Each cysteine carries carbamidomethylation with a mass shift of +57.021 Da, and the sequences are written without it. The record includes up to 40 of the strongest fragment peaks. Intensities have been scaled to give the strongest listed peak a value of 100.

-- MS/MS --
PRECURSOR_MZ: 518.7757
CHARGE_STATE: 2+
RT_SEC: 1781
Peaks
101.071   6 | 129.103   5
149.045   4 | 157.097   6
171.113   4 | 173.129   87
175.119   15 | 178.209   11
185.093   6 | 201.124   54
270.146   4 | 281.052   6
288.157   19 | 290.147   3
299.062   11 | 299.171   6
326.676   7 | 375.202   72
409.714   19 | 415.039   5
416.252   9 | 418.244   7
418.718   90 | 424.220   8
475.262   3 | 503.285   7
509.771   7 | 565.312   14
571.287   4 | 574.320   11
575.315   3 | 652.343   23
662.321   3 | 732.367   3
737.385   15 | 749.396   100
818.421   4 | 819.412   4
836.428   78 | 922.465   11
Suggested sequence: SLSPSFKDR
Probability correct: 99%
Could also be: none
Modified residues: none; Formula: C45H73N13O15; Calculated mass: 1035.5349 Da; Mass error: +1.9 ppm; Intensity explained: 82%; Observed mass: 1035.537 Da; Order not fixed by the main ion series: none
Peak labels:
  157.097 int(SP-28)
  173.129 a2
  175.119 y1
  185.093 int(SP)
  201.124 b2
  270.146 b3-18
  288.157 b3
  290.147 y2
  326.676 y5^2
  375.202 y6^2
  409.714 y7-18^2
  418.244 y3
  418.718 y7^2
  475.262 y8^2
  509.771 parent-18^2
  565.312 y4
  652.343 y5
  732.367 y6-17
  749.396 y6
  818.421 y7-18
  836.428 y7
Another precursor seems to contribute: LGQYASPTAK [z=2] - b2 171.113, b3 299.171, y4 416.252, y5 503.285, y6 574.320, y7 737.385, y9 922.465

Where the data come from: The sample was prepared from Macaca mulatta. Recorded for this sample: material: depleted plasma; health: cortical injury of primary motor cortex; time: 14 days after injury (before second infusion). The sample was digested using trypsin. For these measurements the instrument was Orbitrap Fusion Lumos and fragmentation was done by HCD.